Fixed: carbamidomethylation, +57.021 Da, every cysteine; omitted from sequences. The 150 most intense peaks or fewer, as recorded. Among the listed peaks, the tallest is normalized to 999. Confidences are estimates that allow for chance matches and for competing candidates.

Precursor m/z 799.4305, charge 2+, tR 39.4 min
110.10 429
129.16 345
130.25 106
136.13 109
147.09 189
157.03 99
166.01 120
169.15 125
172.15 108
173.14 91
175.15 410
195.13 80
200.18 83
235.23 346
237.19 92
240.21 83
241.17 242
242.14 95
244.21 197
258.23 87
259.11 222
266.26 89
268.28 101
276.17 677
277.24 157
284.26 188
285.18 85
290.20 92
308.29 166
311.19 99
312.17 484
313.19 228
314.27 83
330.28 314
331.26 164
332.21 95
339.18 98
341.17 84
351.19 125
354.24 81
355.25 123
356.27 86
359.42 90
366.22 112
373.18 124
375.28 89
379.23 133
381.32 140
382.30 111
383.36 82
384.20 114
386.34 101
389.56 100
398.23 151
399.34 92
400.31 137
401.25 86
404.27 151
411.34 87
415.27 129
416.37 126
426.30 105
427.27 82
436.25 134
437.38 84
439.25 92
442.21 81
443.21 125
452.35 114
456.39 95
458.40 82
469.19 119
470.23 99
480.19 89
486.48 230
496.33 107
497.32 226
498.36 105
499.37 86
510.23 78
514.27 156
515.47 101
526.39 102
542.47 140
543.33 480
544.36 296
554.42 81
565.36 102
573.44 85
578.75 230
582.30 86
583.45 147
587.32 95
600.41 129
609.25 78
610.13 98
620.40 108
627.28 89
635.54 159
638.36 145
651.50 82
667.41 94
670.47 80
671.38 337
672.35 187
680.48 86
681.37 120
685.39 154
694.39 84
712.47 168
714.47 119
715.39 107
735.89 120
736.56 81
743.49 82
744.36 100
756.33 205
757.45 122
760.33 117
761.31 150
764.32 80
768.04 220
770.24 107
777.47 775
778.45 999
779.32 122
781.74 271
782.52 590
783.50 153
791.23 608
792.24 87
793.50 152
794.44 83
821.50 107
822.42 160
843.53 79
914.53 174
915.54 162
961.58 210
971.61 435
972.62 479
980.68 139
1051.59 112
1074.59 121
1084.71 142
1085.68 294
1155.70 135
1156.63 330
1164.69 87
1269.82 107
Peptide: NGSAIAIGHPHPATVR 99%
PTMs: none | Bonds covered: 12 of 15 | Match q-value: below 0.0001 | Order not fixed by the main ion series: N1-G2, P12-A13, T14-V15
Fragment matches:
m/z 110.10: immonium H
m/z 172.15: b2
m/z 175.15: y1
m/z 241.17: b3-H2O
m/z 259.11: b3
m/z 312.17: b4-H2O
m/z 330.28: b4
m/z 375.28: y3
m/z 415.27: a5
m/z 426.30: b5-NH3
m/z 443.21: b5
m/z 496.33: b6-H2O
m/z 497.32: b6-NH3
m/z 514.27: b6
m/z 543.33: y5
m/z 609.25: b7-H2O
m/z 627.28: b7
m/z 667.41: b8-NH3
m/z 670.47: y13²⁺
m/z 680.48: y6
m/z 777.47: y7
m/z 821.50: b9
m/z 914.53: y8
m/z 971.61: y9
m/z 1084.71: y10
m/z 1155.70: y11

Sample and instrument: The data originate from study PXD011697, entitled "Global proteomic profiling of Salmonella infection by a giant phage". The material is from Salmonella phage SPN3US. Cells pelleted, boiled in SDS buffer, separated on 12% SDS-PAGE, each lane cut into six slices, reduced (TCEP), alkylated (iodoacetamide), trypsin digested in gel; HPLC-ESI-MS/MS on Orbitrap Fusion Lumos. The sample: material: cells; medium: M9CA medium with glucose. Digested with trypsin. Instrument used: Orbitrap Fusion Lumos. Low-resolution MS/MS; allow 0.5 m/z on fragment masses.